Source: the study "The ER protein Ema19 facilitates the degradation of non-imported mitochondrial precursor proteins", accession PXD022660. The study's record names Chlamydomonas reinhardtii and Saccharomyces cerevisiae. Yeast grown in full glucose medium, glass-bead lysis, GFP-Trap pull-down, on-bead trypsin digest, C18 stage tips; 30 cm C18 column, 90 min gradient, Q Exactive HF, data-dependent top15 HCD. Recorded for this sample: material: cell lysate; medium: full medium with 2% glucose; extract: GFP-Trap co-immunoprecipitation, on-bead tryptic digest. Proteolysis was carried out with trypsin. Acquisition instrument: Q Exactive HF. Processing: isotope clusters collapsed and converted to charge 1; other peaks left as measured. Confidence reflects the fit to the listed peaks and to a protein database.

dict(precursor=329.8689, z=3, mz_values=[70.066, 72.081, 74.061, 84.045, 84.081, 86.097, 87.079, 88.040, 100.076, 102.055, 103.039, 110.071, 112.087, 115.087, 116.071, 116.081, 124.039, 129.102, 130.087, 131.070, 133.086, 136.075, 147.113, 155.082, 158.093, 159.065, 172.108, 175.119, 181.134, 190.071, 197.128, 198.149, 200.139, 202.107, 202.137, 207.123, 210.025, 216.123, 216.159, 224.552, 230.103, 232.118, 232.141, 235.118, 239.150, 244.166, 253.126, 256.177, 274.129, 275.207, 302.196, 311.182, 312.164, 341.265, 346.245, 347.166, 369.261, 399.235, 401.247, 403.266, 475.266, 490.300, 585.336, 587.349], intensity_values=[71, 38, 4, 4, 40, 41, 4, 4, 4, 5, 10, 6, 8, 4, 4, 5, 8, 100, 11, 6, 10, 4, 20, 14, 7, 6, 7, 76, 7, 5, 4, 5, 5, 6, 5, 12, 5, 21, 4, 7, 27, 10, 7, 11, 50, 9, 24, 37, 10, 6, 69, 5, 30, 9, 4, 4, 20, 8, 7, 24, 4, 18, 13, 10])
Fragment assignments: 147.113 [y1 +K], 74.061 [y1++], 275.207 [y2 +K], 346.245 [y3 +A], 403.266 [y4 +G], 202.137 [y4++], 490.300 [y5 +S], 585.336 [b5], 129.102 [y1-H2O], 130.087 [y1-NH3], 239.150 [b2-H2O], 84.045 [immonium Q-NH3], 84.081 [immonium K-NH3], 86.097 [immonium L/I]
Sequence: KQIQSGAKK
Estimated probability: 90%
Close rivals: none close
Elemental formula: C42H78N14O13 | Error: -2.4 ppm | Matched intensity: 33% | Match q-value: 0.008 | Protein: Flagellar associated protein (CHLRE_14g614850v5, A0A2K3CXH6) | Protein positions: 56-64 | Order taken from the database: K1-Q4